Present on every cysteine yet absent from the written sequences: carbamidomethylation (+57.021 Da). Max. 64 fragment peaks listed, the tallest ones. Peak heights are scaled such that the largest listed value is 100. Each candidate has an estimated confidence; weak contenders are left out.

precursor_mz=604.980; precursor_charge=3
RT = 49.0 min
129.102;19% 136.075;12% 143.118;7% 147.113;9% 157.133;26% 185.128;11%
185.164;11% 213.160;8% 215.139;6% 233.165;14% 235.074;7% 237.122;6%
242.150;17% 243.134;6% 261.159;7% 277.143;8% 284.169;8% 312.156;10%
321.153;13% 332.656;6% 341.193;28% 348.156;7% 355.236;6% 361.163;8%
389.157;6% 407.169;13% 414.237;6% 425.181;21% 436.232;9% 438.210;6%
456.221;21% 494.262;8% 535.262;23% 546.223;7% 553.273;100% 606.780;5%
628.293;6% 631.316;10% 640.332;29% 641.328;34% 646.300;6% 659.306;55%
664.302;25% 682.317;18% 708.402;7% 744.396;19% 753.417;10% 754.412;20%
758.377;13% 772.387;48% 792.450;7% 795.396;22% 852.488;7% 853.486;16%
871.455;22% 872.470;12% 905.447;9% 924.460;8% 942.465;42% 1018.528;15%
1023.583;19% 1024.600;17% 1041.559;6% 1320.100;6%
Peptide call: IPDVSM(+15.99)LVFIEPN(+0.98)GHK (high)
Theoretical neutral mass: 1811.9128 Da | Share of listed intensity explained: 60% | Bonds covered: 10 of 15 | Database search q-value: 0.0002 | Species: Anaerostipes caccae | Measured neutral mass: 1811.918 Da | Order taken from the database: I1-M6
Peak identities: 129.102 = y1-H2O, 147.113 = y1, 185.164 = internal LV-CO, 213.160 = internal LV, 215.139 = internal IE-CO, 233.165 = internal FI-CO, 235.074 = internal SM(+15.99), 243.134 = internal IE, 261.159 = internal FI, 277.143 = y5++, 284.169 = y2, 312.156 = internal PDV, 332.656 = y6-H2O++, 341.193 = y3, 348.156 = internal SM(+15.99)L, 407.169 = internal PN(+0.98)GH, 438.210 = y4-H2O, 456.221 = y4, 494.262 = b5-H2O, 546.223 = internal PDVSM(+15.99), 553.273 = y5, 631.316 = a6, 659.306 = b6, 664.302 = y6-H2O, 682.317 = y6, 744.396 = a7, 772.387 = b7, 795.396 = y7, 871.455 = b8, 924.460 = y8-H2O, 942.465 = y8, 1018.528 = b9

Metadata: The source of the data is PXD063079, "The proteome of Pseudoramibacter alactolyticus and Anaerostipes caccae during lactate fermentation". Species listed for the study: Anaerostipes caccae and Pseudoramibacter alactolyticus. Recorded for this sample: material: cells; time: mid-exponential phase. The proteins had been digested by trypsin. Spectra from Q Exactive, fragmentation method HCD.